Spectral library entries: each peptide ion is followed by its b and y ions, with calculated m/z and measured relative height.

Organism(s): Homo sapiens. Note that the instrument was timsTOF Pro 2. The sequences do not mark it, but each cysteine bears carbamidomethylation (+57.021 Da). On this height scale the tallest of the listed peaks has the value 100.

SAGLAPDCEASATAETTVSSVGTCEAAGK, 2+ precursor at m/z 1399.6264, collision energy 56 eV
* (400.219, 100%) = b_5
* (793.351, 37%) = y_8
* (979.451, 63%) = y_10
* (1059.441, 36%) = b_11
* (1066.483, 35%) = y_11
* (1130.478, 42%) = b_12
* (1231.526, 38%) = b_13
* (1367.647, 37%) = y_14
* (1431.606, 39%) = b_15

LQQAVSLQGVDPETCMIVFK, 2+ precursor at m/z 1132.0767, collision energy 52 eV
* (242.150, 62%) = b_2
* (370.208, 51%) = b_3
* (393.250, 23%) = y_3
* (441.246, 46%) = b_4
* (540.314, 91%) = b_5
* (627.346, 37%) = b_6
* (637.374, 39%) = y_5
* (740.430, 100%) = b_7
* (868.489, 41%) = b_8
* (898.453, 40%) = y_7
* (925.510, 34%) = b_9
* (1024.579, 18%) = b_10
* (1124.548, 20%) = y_9
* (1239.575, 4%) = y_10
* (1338.643, 12%) = y_11
* (1395.665, 13%) = y_12

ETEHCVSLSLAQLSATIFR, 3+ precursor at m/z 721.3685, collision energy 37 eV
* (378.653, 24%) = b_6²⁺
* (435.271, 21%) = y_3
* (468.269, 20%) = y_8²⁺
* (497.199, 42%) = b_4
* (522.227, 100%) = b_9²⁺
* (536.319, 25%) = y_4
* (607.356, 24%) = y_5
* (614.287, 28%) = b_11²⁺
* (657.230, 29%) = b_5
* (694.388, 70%) = y_6
* (807.472, 34%) = y_7
* (843.330, 26%) = b_7
* (935.531, 22%) = y_8
* (956.414, 47%) = b_8
* (1006.568, 15%) = y_9
* (1043.446, 29%) = b_9
* (1156.530, 13%) = b_10
* (1227.567, 28%) = b_11

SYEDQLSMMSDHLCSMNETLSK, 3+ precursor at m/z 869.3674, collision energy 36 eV
* (251.103, 58%) = b_2
* (380.145, 71%) = b_3
* (495.172, 35%) = b_4
* (577.319, 27%) = y_5
* (623.231, 38%) = b_5
* (660.308, 23%) = y_11²⁺
* (691.362, 28%) = y_6
* (717.821, 41%) = y_12²⁺
* (736.315, 19%) = b_6
* (761.337, 35%) = y_13²⁺
* (769.319, 23%) = b_13²⁺
* (822.403, 50%) = y_7
* (823.347, 36%) = b_7
* (826.857, 47%) = y_14²⁺
* (892.378, 46%) = y_15²⁺
* (892.850, 9%) = b_15²⁺
* (909.435, 30%) = y_8
* (935.894, 100%) = y_16²⁺
* (992.436, 28%) = y_17²⁺
* (1056.465, 28%) = y_18²⁺
* (1113.979, 45%) = y_19²⁺
* (1178.500, 33%) = y_20²⁺

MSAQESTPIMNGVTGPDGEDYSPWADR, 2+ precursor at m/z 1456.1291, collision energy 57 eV
* (644.315, 63%) = y_5
* (731.347, 100%) = y_6
* (735.298, 91%) = b_7
* (894.410, 45%) = y_7
* (945.435, 87%) = b_9
* (1009.437, 65%) = y_8
* (1195.501, 23%) = y_10
* (1346.608, 60%) = b_13
* (1447.656, 100%) = b_14
* (1565.650, 88%) = y_14

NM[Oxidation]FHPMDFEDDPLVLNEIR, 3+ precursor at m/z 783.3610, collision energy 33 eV
* (477.293, 71%) = y_8²⁺
* (531.289, 53%) = y_4
* (546.213, 26%) = b_4
* (583.226, 37%) = b_9²⁺
* (640.739, 49%) = b_10²⁺
* (644.373, 100%) = y_5
* (698.253, 42%) = b_11²⁺
* (743.441, 51%) = y_6
* (746.779, 56%) = b_12²⁺
* (774.306, 26%) = b_6
* (803.321, 37%) = b_13²⁺
* (856.525, 32%) = y_7
* (889.333, 26%) = b_7
* (953.578, 32%) = y_8
* (1036.401, 17%) = b_8
* (1183.632, 3%) = y_10
* (1395.498, 18%) = b_11

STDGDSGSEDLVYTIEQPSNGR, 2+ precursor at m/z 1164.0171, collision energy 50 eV
* (433.215, 42%) = y_4
* (530.268, 100%) = y_5
* (658.327, 61%) = y_6
* (707.248, 22%) = b_8
* (787.369, 88%) = y_7
* (836.290, 33%) = b_9
* (900.453, 36%) = y_8
* (951.317, 48%) = b_10
* (1001.501, 69%) = y_9
* (1163.470, 30%) = b_12
* (1164.564, 66%) = y_10
* (1263.633, 38%) = y_11
* (1326.533, 40%) = b_13
* (1427.581, 6%) = b_14
* (1669.708, 39%) = b_16

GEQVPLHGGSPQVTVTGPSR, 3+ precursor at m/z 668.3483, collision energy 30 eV
* (315.130, 69%) = b_3
* (414.198, 82%) = b_4
* (416.225, 79%) = y_4
* (517.273, 41%) = y_5
* (521.288, 74%) = y_10²⁺
* (593.315, 69%) = y_12²⁺
* (594.294, 62%) = b_12²⁺
* (616.341, 100%) = y_6
* (643.828, 76%) = b_13²⁺
* (694.352, 88%) = b_14²⁺
* (717.389, 74%) = y_7
* (795.423, 96%) = y_16²⁺
* (816.457, 47%) = y_8
* (844.958, 83%) = y_17²⁺
* (944.516, 88%) = y_9
* (1041.569, 29%) = y_10
* (1187.580, 49%) = b_12

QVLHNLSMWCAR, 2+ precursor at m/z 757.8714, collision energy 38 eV
* (341.218, 98%) = b_3
* (478.277, 100%) = b_4
* (810.339, 67%) = y_6
* (923.423, 82%) = y_7
* (1037.466, 63%) = y_8
* (1174.524, 57%) = y_9
* (1287.609, 22%) = y_10

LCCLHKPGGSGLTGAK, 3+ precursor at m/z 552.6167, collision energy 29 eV
* (274.122, 41%) = b_2
* (376.219, 22%) = y_4
* (422.730, 28%) = y_10²⁺
* (434.153, 44%) = b_3
* (486.777, 26%) = y_11²⁺
* (546.325, 27%) = y_6
* (555.307, 59%) = y_12²⁺
* (584.273, 32%) = b_11²⁺
* (611.849, 32%) = y_13²⁺
* (633.357, 20%) = y_7
* (640.816, 45%) = b_12²⁺
* (684.296, 41%) = b_5
* (690.378, 8%) = y_8
* (691.339, 7%) = b_13²⁺
* (691.864, 100%) = y_14²⁺
* (719.850, 23%) = b_14²⁺
* (747.400, 41%) = y_9
* (771.879, 40%) = y_15²⁺
* (812.391, 15%) = b_6
* (844.452, 87%) = y_10
* (972.547, 28%) = y_11
* (1167.540, 14%) = b_11

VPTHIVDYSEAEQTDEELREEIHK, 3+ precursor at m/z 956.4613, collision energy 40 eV
* (284.172, 62%) = y_2
* (397.256, 28%) = y_3
* (435.235, 50%) = b_4
* (548.319, 23%) = b_5
* (647.388, 66%) = b_6
* (828.397, 71%) = y_13²⁺
* (928.437, 33%) = y_15²⁺
* (1012.510, 71%) = b_9
* (1053.485, 60%) = y_17²⁺
* (1110.998, 69%) = y_18²⁺
* (1160.532, 84%) = y_19²⁺
* (1217.074, 100%) = y_20²⁺

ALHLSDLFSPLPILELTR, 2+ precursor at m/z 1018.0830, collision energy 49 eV
* (322.187, 100%) = b_3
* (435.271, 78%) = b_4
* (518.293, 59%) = y_4
* (522.303, 65%) = b_5
* (637.330, 64%) = b_6
* (750.414, 40%) = b_7
* (841.514, 25%) = y_7
* (897.483, 36%) = b_8
* (954.598, 27%) = y_8
* (984.515, 57%) = b_9
* (1051.651, 49%) = y_9
* (1081.568, 18%) = b_10
* (1138.683, 16%) = y_10
* (1194.652, 52%) = b_11
* (1513.862, 42%) = y_13

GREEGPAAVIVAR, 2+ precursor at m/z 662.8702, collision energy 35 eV
* (472.215, 78%) = b_4
* (626.289, 53%) = b_6
* (628.414, 93%) = y_6
* (697.326, 60%) = b_7
* (699.451, 36%) = y_7
* (768.363, 29%) = b_8
* (796.504, 100%) = y_8
* (853.525, 92%) = y_9
* (867.432, 40%) = b_9
* (980.516, 55%) = b_10
* (982.568, 42%) = y_10
* (1079.584, 37%) = b_11